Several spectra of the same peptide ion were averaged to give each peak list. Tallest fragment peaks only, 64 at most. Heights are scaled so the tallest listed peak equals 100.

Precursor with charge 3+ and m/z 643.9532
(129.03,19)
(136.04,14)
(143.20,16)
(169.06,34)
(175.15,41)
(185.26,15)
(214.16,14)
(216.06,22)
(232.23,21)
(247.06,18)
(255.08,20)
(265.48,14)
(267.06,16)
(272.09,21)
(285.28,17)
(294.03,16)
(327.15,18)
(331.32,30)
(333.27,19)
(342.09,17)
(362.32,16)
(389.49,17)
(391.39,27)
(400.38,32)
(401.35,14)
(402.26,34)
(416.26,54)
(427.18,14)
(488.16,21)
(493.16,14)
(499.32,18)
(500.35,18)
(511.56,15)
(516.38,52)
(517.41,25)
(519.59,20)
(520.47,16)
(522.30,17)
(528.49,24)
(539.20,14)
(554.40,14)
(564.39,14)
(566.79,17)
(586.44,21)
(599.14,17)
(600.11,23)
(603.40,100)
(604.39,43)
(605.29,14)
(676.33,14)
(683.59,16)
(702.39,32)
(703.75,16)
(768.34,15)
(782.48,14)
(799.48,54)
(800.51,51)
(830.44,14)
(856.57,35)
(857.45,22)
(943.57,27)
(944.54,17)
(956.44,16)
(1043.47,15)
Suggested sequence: NTS(ph)FGGAASNSGPVSNAVGR
Confidence: low
Runners-up: NTSFGGAAS(ph)NSGPVSNAVGR, low; NTSFGGAASNS(ph)GPVSNAVGR, very low; NT(ph)SFGGAASNSGPVSNAVGR, very low
Localization is not certain.
Matched peaks under the best match: y1 = 175.15 | y2-H2O = 214.16 | y2 = 232.23 | y3 = 331.32 | y8^2+ = 400.38 | y4 = 402.26 | y5-NH3 = 499.32 | y5 = 516.38 | y6 = 603.40 | y6 M+1 = 604.39 | y7 = 702.39 | b8-H2O = 768.34 | y8-NH3 = 782.48 | y8 = 799.48 | y9 = 856.57 | y9 M+1 = 857.45 | y10 = 943.57 | y10 M+1 = 944.54

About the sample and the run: Organism(s): Zea mays. Tandem mass spectra were obtained by HCD. Fragment tolerance: 0.5 m/z.